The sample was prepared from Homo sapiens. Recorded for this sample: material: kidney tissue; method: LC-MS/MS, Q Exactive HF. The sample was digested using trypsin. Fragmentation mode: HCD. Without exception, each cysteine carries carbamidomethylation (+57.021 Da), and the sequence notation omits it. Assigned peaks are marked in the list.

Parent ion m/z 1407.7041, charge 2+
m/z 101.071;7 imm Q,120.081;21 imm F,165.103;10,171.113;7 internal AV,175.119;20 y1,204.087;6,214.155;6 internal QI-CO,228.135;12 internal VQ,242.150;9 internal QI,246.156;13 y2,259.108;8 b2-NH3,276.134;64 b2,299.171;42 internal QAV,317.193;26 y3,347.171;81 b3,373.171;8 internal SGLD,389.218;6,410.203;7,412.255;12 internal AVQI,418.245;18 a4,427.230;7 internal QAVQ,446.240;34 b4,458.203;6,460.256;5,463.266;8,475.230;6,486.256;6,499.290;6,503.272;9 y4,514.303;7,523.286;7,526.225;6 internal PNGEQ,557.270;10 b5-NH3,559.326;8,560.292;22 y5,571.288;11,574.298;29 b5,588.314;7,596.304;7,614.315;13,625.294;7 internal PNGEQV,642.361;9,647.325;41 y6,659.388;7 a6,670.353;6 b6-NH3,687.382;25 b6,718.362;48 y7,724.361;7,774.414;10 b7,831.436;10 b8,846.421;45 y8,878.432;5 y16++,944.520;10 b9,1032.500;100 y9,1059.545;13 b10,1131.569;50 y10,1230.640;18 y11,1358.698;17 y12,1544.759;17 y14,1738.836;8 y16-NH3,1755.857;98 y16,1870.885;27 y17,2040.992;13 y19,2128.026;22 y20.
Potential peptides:
1. FQAVQISGLDPNGEQVVWQASGWAAR [99%]
Modified residues: none | Theoretical neutral mass: 2813.3885 Da | Mass error: +1.8 ppm | Share of listed intensity explained: 88% | Neutral mass: 2813.394 Da